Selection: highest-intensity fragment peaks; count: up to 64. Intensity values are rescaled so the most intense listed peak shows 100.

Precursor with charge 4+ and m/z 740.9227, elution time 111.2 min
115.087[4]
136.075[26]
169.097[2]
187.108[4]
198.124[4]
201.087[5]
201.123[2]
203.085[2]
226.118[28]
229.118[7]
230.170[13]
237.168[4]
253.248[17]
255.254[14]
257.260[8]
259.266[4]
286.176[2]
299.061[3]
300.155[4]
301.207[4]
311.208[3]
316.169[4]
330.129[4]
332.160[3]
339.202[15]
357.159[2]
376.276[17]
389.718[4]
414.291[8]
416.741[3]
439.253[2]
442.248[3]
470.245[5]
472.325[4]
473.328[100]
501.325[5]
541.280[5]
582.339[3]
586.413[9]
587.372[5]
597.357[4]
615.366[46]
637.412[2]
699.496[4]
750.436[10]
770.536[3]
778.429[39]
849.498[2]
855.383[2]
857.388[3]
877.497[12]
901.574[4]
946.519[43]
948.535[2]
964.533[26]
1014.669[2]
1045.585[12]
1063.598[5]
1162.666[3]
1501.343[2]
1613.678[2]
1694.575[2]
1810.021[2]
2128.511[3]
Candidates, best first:
* (tmt)-AISNYVSVVEAEVMPQIMALLPK(tmt) (prob. 99%)
Mods: a TMT 6/10/11-plex tag on the N-terminus and a TMT 6/10/11-plex tag on K23
Formula: C129[13C]8H228N28[15N]2O37S2
Calculated mass: 2959.6532 Da
Mass error: +2.9 ppm
Protein's organism: Pisum sativum
Neutral mass: 2959.662 Da
Peaks accounted for:
y1 376.276
y2 473.328
y2 2+ 237.168
y3 586.413
y4 699.496
y5 770.536
y6 901.574
b1 301.207
b2 414.291
b3 501.325
b4 615.366
b5 778.429
b6 877.497
b7 964.533
b8 1063.598
b9 1162.666
b4-H2O 597.357
b7-H2O 946.519
b8-H2O 1045.585
a4 587.372
a5 750.436
a6 849.498
int(VS-H2O) 169.097
int(VS) 187.108
int(PQ-CO) 198.124
int(EA) 201.087
int(IS) 201.123
int(MA) 203.085
int(PQ) 226.118
int(VE) 229.118
int(VSV) 286.176
int(VEA) 300.155
int(IMA) 316.169
int(EAE) 330.129
int(PQI) 339.202
int(MPQ) 357.159
int(MPQI) 470.245
int(PQIMA) 541.280
Imm-Y 136.075
whole tag 230.170

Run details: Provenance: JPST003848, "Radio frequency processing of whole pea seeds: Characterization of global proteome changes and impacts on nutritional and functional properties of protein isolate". Sample source (organism): Lathyrus oleraceus subsp. oleraceus. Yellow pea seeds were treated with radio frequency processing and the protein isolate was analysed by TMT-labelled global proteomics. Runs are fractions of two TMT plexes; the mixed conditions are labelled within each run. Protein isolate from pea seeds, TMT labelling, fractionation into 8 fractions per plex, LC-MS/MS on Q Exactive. Recorded for this sample: material: seed protein isolate. Protease used: trypsin. Data were collected on Q Exactive.